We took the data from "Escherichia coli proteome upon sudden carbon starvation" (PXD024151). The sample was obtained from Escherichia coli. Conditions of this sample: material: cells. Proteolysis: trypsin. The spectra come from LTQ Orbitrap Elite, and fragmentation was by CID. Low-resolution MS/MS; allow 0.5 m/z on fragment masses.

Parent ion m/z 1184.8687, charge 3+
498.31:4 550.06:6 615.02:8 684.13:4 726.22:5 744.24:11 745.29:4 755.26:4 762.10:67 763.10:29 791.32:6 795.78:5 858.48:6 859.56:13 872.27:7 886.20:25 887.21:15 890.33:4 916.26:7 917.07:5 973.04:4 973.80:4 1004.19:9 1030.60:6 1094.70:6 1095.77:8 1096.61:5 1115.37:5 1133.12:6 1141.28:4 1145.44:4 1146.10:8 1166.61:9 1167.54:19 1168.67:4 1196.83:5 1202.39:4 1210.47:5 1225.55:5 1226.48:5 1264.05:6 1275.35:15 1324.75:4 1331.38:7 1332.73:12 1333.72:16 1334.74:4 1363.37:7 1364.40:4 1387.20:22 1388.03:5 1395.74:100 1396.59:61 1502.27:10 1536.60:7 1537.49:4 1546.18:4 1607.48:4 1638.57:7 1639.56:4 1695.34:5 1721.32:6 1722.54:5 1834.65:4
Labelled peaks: {"y5": 550.06, "y7": 762.10, "y8": 890.33, "y9": 1004.19, "y10": 1133.12, "y12": 1363.37, "y14": 1607.48, "y15": 1721.32, "y16": 1834.65, "y23++": 1333.72, "b4": 498.31, "b6": 684.13, "b7": 755.26, "b8": 886.20, "b11": 1225.55, "b15++": 859.56, "b20++": 1145.44, "b23++": 1331.38, "b24++": 1395.74, "y7-H2O": 744.24, "y8-H2O": 872.27, "y7-H2O 13C": 745.29, "y7 13C": 763.10, "b8 13C": 887.21, "b11 13C": 1226.48, "y12 13C": 1364.40}
Interpretation: LIRDGEAMPIENHLQLNDETEENQPDSGEEE at M+1, 85%
Monoisotopic mass: 3550.5642 Da; Intensity explained: 54%; Cleavages seen: 15 of 30; Source protein: Chromosome partition protein MukE (mukE, Q8XDG1); Taxon: Escherichia coli